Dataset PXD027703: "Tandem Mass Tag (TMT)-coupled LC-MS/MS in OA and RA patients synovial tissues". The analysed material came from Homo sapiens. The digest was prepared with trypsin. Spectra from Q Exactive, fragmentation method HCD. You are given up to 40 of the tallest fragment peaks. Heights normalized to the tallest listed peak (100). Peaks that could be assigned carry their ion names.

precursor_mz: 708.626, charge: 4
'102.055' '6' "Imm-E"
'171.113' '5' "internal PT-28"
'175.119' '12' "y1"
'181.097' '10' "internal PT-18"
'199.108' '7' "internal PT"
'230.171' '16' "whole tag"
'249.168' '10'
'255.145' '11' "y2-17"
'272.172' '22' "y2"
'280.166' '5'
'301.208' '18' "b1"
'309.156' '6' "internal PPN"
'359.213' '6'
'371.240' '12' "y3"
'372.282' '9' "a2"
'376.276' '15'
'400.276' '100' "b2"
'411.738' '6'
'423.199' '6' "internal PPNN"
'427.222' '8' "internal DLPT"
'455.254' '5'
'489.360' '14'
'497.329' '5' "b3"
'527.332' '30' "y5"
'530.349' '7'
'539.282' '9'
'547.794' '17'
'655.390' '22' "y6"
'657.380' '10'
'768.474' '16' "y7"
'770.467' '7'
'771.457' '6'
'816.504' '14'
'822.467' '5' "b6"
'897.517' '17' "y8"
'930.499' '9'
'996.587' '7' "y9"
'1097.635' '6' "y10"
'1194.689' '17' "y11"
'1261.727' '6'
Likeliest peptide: [+229.1629]-AVPPNNSNAAEDDLPTVELQGVVPR
Probability: 0.99
Mods: a TMT 6/10/11-plex tag on the N-terminus; Chemical formula: C119[13C]4H200N33[15N]O42; Protein's organism: Homo sapiens; Order not fixed by the main ion series: P4-N6, S7-L14, G21-V22